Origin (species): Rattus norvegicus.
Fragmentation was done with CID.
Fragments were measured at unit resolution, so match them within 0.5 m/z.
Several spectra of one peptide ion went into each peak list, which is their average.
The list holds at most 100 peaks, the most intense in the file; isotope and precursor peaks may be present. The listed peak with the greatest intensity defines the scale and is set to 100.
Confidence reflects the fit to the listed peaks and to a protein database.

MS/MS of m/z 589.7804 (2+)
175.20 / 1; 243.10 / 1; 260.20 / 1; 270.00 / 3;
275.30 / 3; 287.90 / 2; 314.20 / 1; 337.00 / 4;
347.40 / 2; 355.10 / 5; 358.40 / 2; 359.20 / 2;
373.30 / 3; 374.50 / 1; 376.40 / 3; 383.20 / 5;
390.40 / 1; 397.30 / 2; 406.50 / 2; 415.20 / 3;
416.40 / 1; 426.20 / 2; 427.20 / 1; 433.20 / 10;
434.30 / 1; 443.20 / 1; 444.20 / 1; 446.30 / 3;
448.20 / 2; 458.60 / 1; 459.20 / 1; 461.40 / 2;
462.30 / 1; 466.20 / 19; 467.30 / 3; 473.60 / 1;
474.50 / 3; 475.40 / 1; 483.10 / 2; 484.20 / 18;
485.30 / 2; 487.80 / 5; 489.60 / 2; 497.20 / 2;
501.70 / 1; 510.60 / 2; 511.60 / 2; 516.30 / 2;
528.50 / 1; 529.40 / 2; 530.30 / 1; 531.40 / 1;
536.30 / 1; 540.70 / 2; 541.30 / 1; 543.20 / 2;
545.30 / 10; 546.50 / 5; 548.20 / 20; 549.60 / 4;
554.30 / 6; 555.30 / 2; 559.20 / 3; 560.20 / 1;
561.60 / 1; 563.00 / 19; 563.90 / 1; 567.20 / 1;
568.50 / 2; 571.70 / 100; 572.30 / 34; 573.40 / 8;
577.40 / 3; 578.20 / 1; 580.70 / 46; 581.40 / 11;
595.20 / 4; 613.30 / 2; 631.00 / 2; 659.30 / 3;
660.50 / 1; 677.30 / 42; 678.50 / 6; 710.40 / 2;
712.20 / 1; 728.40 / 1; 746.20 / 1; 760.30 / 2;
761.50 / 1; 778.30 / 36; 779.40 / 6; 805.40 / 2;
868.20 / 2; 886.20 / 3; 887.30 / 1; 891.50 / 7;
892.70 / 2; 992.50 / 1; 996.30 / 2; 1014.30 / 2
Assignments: b3-H2O+ (270.00), a4+ (373.30), b4-H2O+ (383.20), y4-H2O+ (415.20), y4+ (433.20), y4+ isotope (434.30), y8++ (446.30), b5-H2O+ (484.20), b5-H2O+ isotope (485.30), y5+ (548.20), precursor-H2O++ (580.70), y6-H2O+ (659.30), y6+ (677.30), y7+ (778.30), y7+ isotope (779.40), y8+ (891.50)
Peptide: EGTLTEDGTQK
Certainty: 99%
Lower-ranked matches: none found
Formula: C47H79N13O22
Order not shown by the fragments: E1-T3, G8-K11